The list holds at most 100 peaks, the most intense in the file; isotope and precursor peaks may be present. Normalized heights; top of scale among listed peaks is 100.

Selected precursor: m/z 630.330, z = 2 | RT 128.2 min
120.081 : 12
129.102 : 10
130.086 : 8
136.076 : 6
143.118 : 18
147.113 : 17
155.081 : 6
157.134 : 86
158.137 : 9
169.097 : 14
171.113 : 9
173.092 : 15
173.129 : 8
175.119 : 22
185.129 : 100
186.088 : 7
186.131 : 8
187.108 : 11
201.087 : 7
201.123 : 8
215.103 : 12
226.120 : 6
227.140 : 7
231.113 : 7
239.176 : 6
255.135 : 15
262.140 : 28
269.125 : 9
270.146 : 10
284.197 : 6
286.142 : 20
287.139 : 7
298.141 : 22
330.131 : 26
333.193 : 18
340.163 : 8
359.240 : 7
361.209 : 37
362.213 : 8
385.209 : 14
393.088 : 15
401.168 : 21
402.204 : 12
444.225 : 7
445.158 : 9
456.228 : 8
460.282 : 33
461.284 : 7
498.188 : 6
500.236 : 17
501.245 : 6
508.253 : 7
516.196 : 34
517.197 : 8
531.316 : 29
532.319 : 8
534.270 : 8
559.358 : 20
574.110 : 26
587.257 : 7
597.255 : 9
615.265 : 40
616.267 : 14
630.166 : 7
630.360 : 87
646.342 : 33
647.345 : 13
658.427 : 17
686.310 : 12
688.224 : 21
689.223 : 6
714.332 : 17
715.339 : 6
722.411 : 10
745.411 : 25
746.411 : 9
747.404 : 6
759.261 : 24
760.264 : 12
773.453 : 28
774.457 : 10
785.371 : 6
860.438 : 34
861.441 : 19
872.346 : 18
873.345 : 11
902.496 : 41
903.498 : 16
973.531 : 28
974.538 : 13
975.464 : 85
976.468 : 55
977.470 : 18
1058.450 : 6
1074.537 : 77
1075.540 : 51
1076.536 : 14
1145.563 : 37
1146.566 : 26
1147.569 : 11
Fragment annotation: 175.119 -> y1; 359.240 -> y3; 460.282 -> y4; 559.358 -> y5; 658.427 -> y6; 773.453 -> y7; 902.496 -> y8; 973.531 -> y9; 186.088 -> b3; 287.139 -> b4; 269.125 -> b4-H2O; 340.163 -> b5-H2O; 461.284 -> y4 isotope; 774.457 -> y7 isotope; 903.498 -> y8 isotope; 974.538 -> y9 isotope
Candidates: {"GGATAEDVVTLAR": 0.90}
PTMs: none
Chemical formula: C52H90N16O20
Theoretical neutral mass: 1258.6517 Da
Matched intensity: 14%
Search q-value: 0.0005
Protein match: UDP-N-acetylenolpyruvoylglucosamine reductase (murB, P9WJL9)
Location: 332-344
Species: Mycobacterium tuberculosis
Residues whose order the peaks leave open: G1-A3, L11-A12

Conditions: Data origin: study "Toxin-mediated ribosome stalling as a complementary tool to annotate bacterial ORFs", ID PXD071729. The analysed material came from Mycobacterium tuberculosis H37Rv. The peptides come from proteins digested with trypsin. What were the spectra measured on? Orbitrap Eclipse.